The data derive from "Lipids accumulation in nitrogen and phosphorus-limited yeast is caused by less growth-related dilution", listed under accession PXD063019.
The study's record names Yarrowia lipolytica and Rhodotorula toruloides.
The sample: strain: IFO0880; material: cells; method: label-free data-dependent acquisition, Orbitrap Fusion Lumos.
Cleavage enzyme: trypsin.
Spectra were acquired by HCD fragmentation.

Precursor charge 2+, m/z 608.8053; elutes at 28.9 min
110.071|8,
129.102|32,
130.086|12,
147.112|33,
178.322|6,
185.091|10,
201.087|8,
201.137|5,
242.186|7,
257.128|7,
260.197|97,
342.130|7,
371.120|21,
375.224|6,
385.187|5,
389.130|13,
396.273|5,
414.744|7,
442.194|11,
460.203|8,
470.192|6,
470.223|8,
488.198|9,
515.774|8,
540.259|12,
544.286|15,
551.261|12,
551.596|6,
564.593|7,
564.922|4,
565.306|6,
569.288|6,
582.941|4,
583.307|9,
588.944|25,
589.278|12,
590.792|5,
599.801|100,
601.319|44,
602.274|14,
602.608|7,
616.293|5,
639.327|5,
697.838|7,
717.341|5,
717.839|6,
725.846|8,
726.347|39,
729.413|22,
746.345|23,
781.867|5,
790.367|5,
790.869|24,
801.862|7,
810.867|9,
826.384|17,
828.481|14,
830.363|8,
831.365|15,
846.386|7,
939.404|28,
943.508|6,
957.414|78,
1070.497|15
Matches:
1. EGSDVKPEDIK (confidence 0.99)
Formula: C51H85N13O21 | Explained intensity: 62% | Cleavages seen: 9 of 10 | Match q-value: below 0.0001 | Precursor neutral mass: 1215.596 Da | Peptide ends: one end was not made by the enzyme
Fragment annotation:
110.071|8 <?>,
129.102|32 <y1-H2O>,
130.086|12 <y1-NH3>,
147.112|33 <y1>,
178.322|6 <?>,
185.091|10 <?>,
201.087|8 <?>,
201.137|5 <?>,
242.186|7 <y2-H2O>,
257.128|7 <?>,
260.197|97 <y2>,
342.130|7 <int. PED>,
371.120|21 <b4-H2O>,
375.224|6 <y3>,
385.187|5 <?>,
389.130|13 <b4>,
396.273|5 <?>,
414.744|7 <y7++>,
442.194|11 <?>,
460.203|8 <a5>,
470.192|6 <b5-H2O>,
470.223|8 <int. KPED>,
488.198|9 <b5>,
515.774|8 <y9++>,
540.259|12 <?>,
544.286|15 <y10++>,
551.261|12 <?>,
551.596|6 <?>,
564.593|7 <?>,
564.922|4 <?>,
565.306|6 <?>,
569.288|6 <?>,
582.941|4 <?>,
583.307|9 <y5-H2O>,
588.944|25 <?>,
589.278|12 <?>,
590.792|5 <?>,
599.801|100 <prec-H2O++>,
601.319|44 <y5>,
602.274|14 <?>,
602.608|7 <?>,
616.293|5 <b6>,
639.327|5 <?>,
697.838|7 <?>,
717.341|5 <?>,
717.839|6 <?>,
725.846|8 <?>,
726.347|39 <?>,
729.413|22 <y6>,
746.345|23 <?>,
781.867|5 <?>,
790.367|5 <?>,
790.869|24 <?>,
801.862|7 <?>,
810.867|9 <?>,
826.384|17 <?>,
828.481|14 <y7>,
830.363|8 <?>,
831.365|15 <?>,
846.386|7 <?>,
939.404|28 <b9-H2O>,
943.508|6 <y8>,
957.414|78 <b9>,
1070.497|15 <b10>